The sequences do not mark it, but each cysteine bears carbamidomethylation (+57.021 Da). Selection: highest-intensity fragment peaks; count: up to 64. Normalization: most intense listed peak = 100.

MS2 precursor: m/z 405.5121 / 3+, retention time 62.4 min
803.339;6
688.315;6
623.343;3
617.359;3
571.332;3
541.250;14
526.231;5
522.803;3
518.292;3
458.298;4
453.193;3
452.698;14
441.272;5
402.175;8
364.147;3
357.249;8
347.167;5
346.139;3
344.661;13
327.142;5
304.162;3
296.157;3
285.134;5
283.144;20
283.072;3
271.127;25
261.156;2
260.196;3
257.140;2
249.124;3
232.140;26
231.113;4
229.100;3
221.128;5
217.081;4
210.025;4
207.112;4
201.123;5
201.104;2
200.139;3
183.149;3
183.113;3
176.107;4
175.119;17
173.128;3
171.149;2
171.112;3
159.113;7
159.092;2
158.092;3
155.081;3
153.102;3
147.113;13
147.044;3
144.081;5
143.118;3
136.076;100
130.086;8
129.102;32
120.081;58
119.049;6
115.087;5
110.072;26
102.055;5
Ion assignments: {"y1 +R": 175.119, "y2 +G": 232.140, "y3 +N[Deamidated]": 347.167, "y5 +HG": 541.250, "y5++": 271.127, "y6 +F": 688.315, "y6++": 344.661, "y7 +D": 803.339, "y7++": 402.175, "y8++ +T": 452.698, "y9++ +F": 526.231, "y1-NH3": 158.092, "a2": 283.144, "internal-TD": 217.081, "internal-FT-CO": 221.128, "internal-FT-H2O": 231.113, "internal-FT": 249.124, "internal-FH-CO": 257.140, "internal-FH": 285.134, "internal-FTD-H2O": 346.139, "internal-FTD": 364.147, "imm. H": 110.072, "imm. F": 120.081, "imm. Y": 136.076}
First choice: YFTDFHGN[Deamidated]GR, 99%
Modifications: deamidation on N8
Molecular formula: C55H71N15O17
Calculated monoisotopic mass: 1213.5152 Da
Error: -0.6 ppm
Explained intensity: 67%
Bonds covered: 8 of 9
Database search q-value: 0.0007
Neutral mass: 1213.514 Da

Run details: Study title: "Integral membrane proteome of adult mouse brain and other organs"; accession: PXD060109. The biological source of the sample is Mus musculus. Recorded for this sample: genotype: wild type; material: intestine; extract: integral membrane fraction (carbonate-extracted); time: adult. enzyme=trypsin.